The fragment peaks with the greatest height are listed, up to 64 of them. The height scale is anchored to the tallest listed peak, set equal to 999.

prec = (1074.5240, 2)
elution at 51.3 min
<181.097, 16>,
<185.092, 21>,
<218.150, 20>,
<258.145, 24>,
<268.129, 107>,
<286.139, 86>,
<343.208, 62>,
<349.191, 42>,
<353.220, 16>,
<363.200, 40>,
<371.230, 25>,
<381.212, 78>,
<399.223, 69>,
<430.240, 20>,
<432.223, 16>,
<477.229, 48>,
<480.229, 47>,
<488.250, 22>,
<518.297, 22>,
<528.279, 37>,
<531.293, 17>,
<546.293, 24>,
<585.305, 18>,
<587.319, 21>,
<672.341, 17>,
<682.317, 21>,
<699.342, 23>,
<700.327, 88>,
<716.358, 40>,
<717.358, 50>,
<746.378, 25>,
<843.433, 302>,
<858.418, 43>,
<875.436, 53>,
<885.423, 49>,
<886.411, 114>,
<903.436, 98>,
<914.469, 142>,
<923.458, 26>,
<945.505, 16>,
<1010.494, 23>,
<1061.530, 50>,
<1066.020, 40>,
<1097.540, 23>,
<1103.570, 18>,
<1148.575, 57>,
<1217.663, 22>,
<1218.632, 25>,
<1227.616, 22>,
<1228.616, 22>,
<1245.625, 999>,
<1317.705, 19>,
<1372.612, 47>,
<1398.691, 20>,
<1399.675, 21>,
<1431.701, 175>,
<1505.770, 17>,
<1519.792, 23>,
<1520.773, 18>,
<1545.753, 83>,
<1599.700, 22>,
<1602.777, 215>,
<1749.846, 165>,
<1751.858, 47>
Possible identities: {"SPTIFGNWPSFAPSQTSPAR": "high, 99%"}
PTMs: none
Formula: C98H142N26O29
Precursor mass error: -4.7 ppm
Explained intensity: 83%
Matched peaks: 185.092 b(2), 258.145 a(3), 268.129 b(3)-H2O, 286.139 b(3), 343.208 y(3), 371.230 a(4), 381.212 b(4)-H2O, 399.223 b(4), 430.240 y(4), 432.223 int. IFGN, 518.297 a(5), 528.279 b(5)-H2O, 531.293 y(5), 546.293 b(5), 585.305 b(6)-H2O, 699.342 b(7)-H2O, 700.327 b(7)-NH3, 716.358 y(13)²⁺, 717.358 b(7), 746.378 y(7), 843.433 y(8), 875.436 y(16)²⁺, 885.423 b(8)-H2O, 886.411 b(8)-NH3, 903.436 b(8), 914.469 y(9), 923.458 y(17)-NH3²⁺, 1061.530 y(10), 1066.020 precursor-NH3²⁺, 1148.575 y(11), 1227.616 y(12)-H2O, 1228.616 y(12)-NH3, 1245.625 y(12), 1431.701 y(13), 1545.753 y(14), 1602.777 y(15), 1749.846 y(16)

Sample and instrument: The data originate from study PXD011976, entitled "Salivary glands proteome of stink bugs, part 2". Taxon: Nezara viridula. Recorded for this sample: material: salivary glands; sex and stage: mature female; extract: soluble protein extract, trypsin digest. The proteins had been digested by trypsin. Analysis was carried out on Q Exactive Plus.